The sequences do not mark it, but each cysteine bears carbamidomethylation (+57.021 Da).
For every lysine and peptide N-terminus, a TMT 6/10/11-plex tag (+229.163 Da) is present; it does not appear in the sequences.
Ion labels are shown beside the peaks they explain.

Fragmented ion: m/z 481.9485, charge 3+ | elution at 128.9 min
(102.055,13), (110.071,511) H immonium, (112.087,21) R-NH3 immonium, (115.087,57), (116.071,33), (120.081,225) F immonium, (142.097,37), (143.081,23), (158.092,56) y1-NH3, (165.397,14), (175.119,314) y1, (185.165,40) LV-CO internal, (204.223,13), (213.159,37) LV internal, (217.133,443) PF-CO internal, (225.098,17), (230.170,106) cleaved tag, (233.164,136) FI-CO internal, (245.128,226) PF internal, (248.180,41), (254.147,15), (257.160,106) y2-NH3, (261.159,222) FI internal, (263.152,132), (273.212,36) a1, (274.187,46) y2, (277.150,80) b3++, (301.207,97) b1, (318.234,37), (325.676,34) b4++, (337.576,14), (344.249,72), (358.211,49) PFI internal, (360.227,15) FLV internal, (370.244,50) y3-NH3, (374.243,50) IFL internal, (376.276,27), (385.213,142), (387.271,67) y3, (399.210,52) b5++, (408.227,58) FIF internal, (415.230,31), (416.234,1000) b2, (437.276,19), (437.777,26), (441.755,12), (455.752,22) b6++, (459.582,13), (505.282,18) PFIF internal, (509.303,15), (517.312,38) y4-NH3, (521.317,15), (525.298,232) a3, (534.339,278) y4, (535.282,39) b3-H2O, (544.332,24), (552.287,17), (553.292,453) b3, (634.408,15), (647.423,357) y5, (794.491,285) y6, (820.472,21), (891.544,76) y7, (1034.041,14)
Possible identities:
1. ADHPFIFLVR: 99%
Modifications: only the fixed ones | Calculated mass: 1442.8237 Da | Precursor mass error: -0.0 ppm | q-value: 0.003 | Specificity: one end was not made by the enzyme | Residues the ladder does not order: none

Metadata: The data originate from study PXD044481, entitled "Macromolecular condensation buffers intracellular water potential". The specimen is from Mus musculus. Sample details: material: primary lung fibroblasts; tmt channels: control, hypoosmotic, hyperosmotic, low temperature, high temperature (duplicates) mixed in one run. Digest: trypsin. Data were collected with HCD fragmentation on Q Exactive.